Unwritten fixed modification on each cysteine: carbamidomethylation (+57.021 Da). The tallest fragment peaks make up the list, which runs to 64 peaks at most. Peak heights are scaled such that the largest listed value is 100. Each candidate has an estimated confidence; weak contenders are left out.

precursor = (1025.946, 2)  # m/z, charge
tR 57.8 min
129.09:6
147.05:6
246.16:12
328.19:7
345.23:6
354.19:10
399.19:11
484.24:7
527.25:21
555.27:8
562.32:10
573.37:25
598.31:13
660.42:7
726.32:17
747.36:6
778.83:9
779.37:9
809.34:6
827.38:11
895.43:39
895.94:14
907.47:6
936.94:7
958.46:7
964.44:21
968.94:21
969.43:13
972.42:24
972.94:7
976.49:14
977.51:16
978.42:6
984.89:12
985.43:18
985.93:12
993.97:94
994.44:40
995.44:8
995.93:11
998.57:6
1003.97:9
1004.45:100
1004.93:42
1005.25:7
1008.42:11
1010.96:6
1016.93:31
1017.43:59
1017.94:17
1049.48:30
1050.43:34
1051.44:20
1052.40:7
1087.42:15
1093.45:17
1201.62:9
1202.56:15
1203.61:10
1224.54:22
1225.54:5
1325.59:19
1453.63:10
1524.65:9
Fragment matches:
147.05,y_1
246.16,y_2
345.23,y_3
573.37,y_5
660.42,y_6
747.36,y_7
907.47,y_8
964.44,y_9
1093.45,y_10
1224.54,y_11
1325.59,y_12
1453.63,y_13
1524.65,y_14
895.43,y_16++
968.94,y_17++
399.19,b_3
527.25,b_4
598.31,b_5
726.32,b_6
827.38,b_7
958.46,b_8
1087.42,b_9
129.09,y_1-H2O
328.19,y_3-NH3
555.27,y_5-H2O
809.34,b_7-H2O
1017.43,prec-H2O++
1225.54,y_11 M+1
Peptide call: [+43.0058]-AM[+15.9949]HQAQTMEGCSSPMVVK
Reliability: 80%

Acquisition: organism=Homo sapiens. Proteins were subjected to digestion with trypsin. Instrument and fragmentation method: Orbitrap Fusion Lumos, HCD. Low-resolution MS/MS; allow 0.5 m/z on fragment masses.